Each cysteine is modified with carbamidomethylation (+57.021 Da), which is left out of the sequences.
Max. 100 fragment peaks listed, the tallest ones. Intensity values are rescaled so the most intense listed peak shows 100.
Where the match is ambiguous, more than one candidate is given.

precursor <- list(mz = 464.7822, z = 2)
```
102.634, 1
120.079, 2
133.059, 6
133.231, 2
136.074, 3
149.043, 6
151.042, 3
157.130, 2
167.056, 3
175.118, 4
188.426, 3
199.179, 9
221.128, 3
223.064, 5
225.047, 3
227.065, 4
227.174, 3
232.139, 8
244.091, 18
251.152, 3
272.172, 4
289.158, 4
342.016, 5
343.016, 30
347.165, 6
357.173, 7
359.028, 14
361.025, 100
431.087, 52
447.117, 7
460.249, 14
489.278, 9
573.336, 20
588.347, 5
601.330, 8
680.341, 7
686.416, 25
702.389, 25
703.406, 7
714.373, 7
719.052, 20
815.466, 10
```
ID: ILNVSINR
Confidence: fairly confident, 90%
Mods: none
Calculated monoisotopic mass: 927.5502 Da
Matched intensity: 14%
Species: Drosophila melanogaster
Labelled peaks: 175.118 (y1), 199.179 (a2), 227.174 (b2), 289.158 (y2), 489.278 (y4), 588.347 (y5), 702.389 (y6), 815.466 (y7)

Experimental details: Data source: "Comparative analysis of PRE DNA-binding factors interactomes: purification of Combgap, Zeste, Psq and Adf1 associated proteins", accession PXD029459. This sample is of Drosophila melanogaster origin. Sample conditions: strain: S2 cells; material: nuclear extract; extract: immunoprecipitation eluate. Protein cleavage by trypsin. MS/MS acquired on Orbitrap Fusion Lumos.